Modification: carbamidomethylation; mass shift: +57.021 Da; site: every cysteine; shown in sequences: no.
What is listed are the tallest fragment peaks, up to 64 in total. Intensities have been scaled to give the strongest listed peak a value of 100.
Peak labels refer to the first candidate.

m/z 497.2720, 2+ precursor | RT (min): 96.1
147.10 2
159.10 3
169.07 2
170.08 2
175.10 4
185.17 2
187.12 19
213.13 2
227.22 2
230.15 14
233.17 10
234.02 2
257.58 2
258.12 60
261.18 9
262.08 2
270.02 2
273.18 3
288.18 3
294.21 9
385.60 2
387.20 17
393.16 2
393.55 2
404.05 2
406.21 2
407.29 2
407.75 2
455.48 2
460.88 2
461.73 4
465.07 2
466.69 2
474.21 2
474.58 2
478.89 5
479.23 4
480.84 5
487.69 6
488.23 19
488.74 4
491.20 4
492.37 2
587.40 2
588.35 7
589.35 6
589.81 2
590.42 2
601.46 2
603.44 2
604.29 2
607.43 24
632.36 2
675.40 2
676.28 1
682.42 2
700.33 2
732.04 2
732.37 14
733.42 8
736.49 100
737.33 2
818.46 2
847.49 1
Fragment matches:
y1 147.10
y2 294.21
y5 607.43
y6 736.49
b2 258.12
b3 387.20
b6 700.33
b7 847.49
a2 230.15
precursor-18^2 488.23
imm(W) 159.10
y6 iso1 737.33
Suggested sequence: AWELTVFK, 95%
Modified residues: none; Elemental formula: C49H72N10O12; Theoretical neutral mass: 992.5331 Da; Mass error: -3.7 ppm; Explained intensity: 58%; Protein match: Uncharacterized protein (AB1Y20_011073, A0AB34IPF2); Measured neutral mass: 992.529 Da

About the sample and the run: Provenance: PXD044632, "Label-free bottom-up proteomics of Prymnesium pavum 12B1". The analysed material came from Prymnesium parvum. Bottom-up label-free proteomics of the haptophyte alga Prymnesium parvum strain 12B1, aimed at finding tryptic peptides that confirm expression of the putative giant PKZILLA polyketide synthase proteins. One cell pellet was digested and injected three times as technical replicates. Sample conditions: strain: 12B1; material: lyophilized cell pellet; extract: tryptic peptides (urea/SDS lysate). Digestion enzyme: trypsin. Setup: Orbitrap Fusion, CID. Fragment masses are of low resolution, good to about 0.5 m/z.